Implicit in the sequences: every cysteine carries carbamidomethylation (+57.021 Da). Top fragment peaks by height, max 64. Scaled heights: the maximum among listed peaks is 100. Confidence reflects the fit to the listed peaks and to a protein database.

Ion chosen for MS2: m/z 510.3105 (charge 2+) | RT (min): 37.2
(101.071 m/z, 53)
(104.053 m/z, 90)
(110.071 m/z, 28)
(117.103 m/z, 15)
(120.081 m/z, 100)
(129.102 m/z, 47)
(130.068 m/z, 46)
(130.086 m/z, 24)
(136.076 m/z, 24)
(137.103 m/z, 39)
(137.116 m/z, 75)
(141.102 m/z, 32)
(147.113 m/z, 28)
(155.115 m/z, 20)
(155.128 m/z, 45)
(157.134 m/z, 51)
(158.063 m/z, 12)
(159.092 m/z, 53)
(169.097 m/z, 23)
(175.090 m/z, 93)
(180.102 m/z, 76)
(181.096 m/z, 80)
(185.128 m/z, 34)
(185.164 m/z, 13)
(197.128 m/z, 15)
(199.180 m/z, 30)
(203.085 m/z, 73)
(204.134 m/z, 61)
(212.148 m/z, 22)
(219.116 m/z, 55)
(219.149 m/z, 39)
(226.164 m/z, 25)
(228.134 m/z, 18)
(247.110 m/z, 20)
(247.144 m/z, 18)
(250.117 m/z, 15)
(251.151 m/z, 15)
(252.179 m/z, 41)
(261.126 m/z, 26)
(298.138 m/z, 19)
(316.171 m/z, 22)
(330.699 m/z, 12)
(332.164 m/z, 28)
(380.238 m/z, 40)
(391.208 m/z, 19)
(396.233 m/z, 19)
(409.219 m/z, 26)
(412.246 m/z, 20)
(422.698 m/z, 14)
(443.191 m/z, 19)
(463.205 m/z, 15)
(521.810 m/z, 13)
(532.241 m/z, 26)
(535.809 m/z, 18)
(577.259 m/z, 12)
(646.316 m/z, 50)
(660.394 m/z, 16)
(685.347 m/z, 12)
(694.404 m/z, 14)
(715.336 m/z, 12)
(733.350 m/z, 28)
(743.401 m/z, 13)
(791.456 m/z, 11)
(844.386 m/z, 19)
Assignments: 155.128 [y1 +K(+8)] | 252.179 [y2 +P] | 660.394 [y6] | 330.699 [y6++] | 247.144 [b2 +FV] | 137.116 [y1-H2O] | 219.149 [a2] | 110.071 [imm H] | 120.081 [imm F]
Proposed sequence: FVIHASLPK(+8) 45%; alternatively another sequence or form 55%

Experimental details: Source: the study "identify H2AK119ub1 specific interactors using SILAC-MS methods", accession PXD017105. This one is from Homo sapiens. Proteins were digested with trypsin. The fragmentation method was HCD, and the measurements were made on Q Exactive.